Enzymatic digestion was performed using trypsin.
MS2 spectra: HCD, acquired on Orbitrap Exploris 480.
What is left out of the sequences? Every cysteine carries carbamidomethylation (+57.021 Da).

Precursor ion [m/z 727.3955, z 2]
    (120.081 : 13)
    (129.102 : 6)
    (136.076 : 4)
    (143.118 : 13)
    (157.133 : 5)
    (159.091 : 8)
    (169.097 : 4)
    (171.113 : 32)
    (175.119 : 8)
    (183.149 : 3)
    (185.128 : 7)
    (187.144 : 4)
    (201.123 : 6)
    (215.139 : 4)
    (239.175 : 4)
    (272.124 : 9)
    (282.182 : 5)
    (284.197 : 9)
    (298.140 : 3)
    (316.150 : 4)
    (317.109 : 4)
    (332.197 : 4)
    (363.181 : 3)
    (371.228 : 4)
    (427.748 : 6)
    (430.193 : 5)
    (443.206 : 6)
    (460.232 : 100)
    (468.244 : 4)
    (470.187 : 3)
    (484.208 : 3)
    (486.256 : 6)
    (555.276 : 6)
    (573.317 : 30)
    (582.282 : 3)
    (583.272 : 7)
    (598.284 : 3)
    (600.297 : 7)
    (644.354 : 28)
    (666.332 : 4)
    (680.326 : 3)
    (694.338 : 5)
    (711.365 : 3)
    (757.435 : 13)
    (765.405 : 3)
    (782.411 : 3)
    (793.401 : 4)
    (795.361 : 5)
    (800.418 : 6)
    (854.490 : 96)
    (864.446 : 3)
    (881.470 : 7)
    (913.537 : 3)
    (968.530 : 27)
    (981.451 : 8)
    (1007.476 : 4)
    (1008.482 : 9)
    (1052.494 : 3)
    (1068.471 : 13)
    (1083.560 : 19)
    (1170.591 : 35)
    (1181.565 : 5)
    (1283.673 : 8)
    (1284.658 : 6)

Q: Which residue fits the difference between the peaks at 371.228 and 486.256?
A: The gap is 115.028, which matches aspartate (D), residue mass 115.027.

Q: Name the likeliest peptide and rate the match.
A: VALSDNPLAIPGMR - 99%

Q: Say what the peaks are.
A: 143.118 = a2, 157.133 = AL-28 internal, 171.113 = b2, 175.119 = y1, 185.128 = AL internal, 201.123 = LS internal, 282.182 = PLA internal, 284.197 = b3, 298.140 = LSD-18 internal, 316.150 = LSD internal, 317.109 = SDN internal, 363.181 = y3, 371.228 = b4, 427.748 = y8(2+), 430.193 = LSDN internal, 443.206 = y4-17, 460.232 = y4, 468.244 = b5-18, 486.256 = b5, 573.317 = y5, 582.282 = b6-18, 583.272 = b6-17, 600.297 = b6, 644.354 = y6, 680.326 = b7-17, 757.435 = y7, 793.401 = b8-17, 854.490 = y8, 864.446 = b9-17, 881.470 = b9, 968.530 = y9, 1083.560 = y10, 1170.591 = y11, 1283.673 = y12